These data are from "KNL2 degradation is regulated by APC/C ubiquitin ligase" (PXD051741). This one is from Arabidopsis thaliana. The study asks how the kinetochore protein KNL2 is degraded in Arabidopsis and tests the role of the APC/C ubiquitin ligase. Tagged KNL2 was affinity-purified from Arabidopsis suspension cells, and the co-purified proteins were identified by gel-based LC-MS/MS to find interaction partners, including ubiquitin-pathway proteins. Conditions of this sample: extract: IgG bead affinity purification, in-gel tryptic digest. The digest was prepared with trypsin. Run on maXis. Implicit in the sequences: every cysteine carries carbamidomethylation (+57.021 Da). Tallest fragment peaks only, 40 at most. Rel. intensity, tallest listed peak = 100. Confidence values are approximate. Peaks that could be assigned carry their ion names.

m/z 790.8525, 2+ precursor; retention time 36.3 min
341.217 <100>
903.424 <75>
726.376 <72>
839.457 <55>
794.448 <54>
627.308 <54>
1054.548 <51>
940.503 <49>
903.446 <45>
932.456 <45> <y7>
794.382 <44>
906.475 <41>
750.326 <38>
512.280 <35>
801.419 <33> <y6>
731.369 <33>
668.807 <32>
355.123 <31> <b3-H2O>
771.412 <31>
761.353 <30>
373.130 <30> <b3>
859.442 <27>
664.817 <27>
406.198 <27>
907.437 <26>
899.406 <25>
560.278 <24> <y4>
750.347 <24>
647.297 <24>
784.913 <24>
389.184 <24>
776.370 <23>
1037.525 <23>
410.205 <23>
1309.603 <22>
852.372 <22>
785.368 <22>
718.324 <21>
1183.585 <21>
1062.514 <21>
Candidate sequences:
1. EENFEMLQQQER 90%
Error: -2.0 ppm | Backbone bonds with an ion: 4 of 11 | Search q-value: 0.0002 | Stretches of unproven order: E1-N3, F4-E5, L7-Q8, Q9-R12